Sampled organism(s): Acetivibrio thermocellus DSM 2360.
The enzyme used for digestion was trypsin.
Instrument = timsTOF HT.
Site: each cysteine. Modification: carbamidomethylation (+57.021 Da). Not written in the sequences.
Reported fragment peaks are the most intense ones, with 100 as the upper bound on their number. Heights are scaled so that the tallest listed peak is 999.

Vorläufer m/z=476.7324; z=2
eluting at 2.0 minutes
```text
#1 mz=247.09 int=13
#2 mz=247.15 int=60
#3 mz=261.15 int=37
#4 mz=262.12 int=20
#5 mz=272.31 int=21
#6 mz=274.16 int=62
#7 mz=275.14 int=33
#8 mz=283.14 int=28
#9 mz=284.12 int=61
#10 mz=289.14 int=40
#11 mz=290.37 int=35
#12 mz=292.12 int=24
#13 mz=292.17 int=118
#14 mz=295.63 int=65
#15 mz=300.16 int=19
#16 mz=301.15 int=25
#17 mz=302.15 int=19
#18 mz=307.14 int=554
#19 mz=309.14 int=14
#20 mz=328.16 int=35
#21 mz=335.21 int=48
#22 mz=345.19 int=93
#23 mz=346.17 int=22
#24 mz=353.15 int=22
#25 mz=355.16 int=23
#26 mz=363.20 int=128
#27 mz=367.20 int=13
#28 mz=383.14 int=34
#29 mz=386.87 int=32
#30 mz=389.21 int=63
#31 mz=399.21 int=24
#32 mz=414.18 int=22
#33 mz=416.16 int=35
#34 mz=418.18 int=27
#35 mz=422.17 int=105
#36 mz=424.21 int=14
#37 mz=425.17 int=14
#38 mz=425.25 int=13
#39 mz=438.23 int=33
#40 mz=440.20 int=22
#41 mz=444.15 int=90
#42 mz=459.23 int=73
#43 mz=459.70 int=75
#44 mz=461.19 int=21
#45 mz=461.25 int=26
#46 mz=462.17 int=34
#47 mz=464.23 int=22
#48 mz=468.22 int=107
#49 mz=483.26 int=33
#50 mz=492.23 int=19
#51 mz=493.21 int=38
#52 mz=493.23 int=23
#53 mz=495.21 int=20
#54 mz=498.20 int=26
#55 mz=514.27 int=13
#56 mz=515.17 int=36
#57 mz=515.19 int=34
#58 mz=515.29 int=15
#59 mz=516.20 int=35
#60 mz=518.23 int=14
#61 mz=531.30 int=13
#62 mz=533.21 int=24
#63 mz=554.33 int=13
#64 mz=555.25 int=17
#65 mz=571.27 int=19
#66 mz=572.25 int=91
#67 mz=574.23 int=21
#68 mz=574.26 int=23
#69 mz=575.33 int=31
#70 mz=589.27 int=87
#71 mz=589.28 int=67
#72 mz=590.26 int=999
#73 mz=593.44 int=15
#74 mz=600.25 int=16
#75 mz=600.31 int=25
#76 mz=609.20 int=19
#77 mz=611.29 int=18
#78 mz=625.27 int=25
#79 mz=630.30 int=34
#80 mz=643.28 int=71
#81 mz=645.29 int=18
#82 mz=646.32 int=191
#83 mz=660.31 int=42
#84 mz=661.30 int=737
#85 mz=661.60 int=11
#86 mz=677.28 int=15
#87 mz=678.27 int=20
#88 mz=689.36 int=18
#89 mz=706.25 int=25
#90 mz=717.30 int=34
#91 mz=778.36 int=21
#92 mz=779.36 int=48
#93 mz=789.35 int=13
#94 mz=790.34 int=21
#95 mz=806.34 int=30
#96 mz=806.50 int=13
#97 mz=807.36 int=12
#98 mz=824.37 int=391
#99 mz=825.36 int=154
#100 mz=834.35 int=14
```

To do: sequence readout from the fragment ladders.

With m/z 476.7324 and charge 2+, the precursor has a neutral mass of 951.450 Da.

y series, read from the C-terminus, starting from water plus a proton (19.018):
y2 307.14: +288.12 = a mass that would fit C(+57.02) + K
y3 422.17: +115.03 = D
y4 493.21: +71.04 = A
y5 590.26: +97.05 = P
y6 661.30: +71.04 = A
y7 824.37: +163.07 = Y
Subtracting the last y ion from MH+: 128.09 = K

b series | from N-terminus | start H+ (1.007):
b2 292.17: +291.16 = a mass that would fit K + Y
b3 363.20: +71.03 = A
b5 531.30: +168.10 = a mass that would fit A + P
b6 646.32: +115.02 = D
b7 806.34: +160.02 = C(+57.02)
MH+ less water exceeds the last b ion by 128.11, corresponding to K

For the matched peptide, KYAPADCK, the calculated mass is 951.448 Da.

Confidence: very high, 99%
Annotated peaks:
ion	m/z
b2-H2O	274.16
b2-NH3	275.14
b2	292.17
y5++	295.63
y2	307.14
a3	335.21
b3-H2O	345.19
b3-NH3	346.17
internal APAD	355.16
b3	363.20
y3	422.17
internal PADC	444.15
prec-NH3++	468.22
y4	493.21
b5-NH3	514.27
b5	531.30
y5-H2O	572.25
y5	590.26
y6-H2O	643.28
b6	646.32
y6	661.30
a7	778.36
b7	806.34
y7	824.37